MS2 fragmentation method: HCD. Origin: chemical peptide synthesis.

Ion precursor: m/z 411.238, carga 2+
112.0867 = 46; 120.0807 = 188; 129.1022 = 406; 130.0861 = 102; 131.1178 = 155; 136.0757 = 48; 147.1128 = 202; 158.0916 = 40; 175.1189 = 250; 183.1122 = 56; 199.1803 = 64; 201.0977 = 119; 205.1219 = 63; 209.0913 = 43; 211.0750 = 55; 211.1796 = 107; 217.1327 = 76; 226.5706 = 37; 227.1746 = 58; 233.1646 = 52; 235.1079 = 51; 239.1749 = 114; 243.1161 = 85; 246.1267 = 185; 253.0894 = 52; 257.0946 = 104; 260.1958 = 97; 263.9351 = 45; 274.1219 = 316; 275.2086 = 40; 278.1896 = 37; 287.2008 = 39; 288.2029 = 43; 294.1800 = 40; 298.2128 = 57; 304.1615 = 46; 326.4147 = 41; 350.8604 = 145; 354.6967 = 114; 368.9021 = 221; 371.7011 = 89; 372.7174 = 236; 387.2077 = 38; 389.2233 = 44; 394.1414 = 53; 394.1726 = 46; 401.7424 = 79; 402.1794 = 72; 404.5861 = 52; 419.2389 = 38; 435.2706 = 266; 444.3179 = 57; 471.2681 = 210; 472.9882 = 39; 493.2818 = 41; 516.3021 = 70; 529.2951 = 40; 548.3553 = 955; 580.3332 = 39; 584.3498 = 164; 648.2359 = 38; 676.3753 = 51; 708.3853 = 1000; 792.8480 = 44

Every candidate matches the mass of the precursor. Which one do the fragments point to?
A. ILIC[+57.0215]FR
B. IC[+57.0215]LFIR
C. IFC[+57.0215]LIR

B

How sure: secure
Peak labels:
175.1189	y1
288.2029	y2
435.2706	y3
548.3553	y4
708.3853	y5
354.6967	y5^2+
274.1219	b2
387.2077	b3
158.0916	y1-NH3
246.1267	a2
112.0867	R-NH3 immonium
120.0807	F immonium